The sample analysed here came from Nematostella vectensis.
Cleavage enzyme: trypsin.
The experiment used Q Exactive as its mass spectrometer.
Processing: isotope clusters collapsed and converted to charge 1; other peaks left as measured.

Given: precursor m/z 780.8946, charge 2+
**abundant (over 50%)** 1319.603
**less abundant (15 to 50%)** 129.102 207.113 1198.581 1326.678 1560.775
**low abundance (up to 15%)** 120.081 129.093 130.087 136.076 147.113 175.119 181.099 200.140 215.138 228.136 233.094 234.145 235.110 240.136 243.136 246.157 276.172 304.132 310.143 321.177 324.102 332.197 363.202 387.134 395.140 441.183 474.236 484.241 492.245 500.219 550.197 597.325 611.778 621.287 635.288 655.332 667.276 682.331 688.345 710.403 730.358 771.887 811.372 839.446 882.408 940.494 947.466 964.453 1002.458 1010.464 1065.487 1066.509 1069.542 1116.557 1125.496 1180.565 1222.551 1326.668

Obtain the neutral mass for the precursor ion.
(m/z − 1.00728) × 2 = 1559.775 Da.

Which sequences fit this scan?
SFKEETELLYSSK - high, 99%

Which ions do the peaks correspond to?
120.081 -> F immonium, 129.102 -> y1-H2O, 130.087 -> y1-NH3, 136.076 -> Y immonium, 147.113 -> y1, 207.113 -> a2, 234.145 -> y2, 235.110 -> b2, 321.177 -> y3, 363.202 -> b3, 474.236 -> b4-H2O, 484.241 -> y4, 492.245 -> b4, 597.325 -> y5, 621.287 -> b5, 710.403 -> y6, 771.887 -> precursor-H2O 2+, 839.446 -> y7, 940.494 -> y8, 964.453 -> b8, 1069.542 -> y9, 1180.565 -> y10-H2O, 1198.581 -> y10, 1326.678 -> y11, 1560.775 -> precursor

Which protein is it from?
Lamin (NEMVEDRAFT_v1g170348, A7SGD1), residues 270 to 282.

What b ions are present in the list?
b2, b3, b4, b5 and b8.

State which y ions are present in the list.
y1, y2, y3, y4, y5, y6, y7, y8, y9, y10 and y11.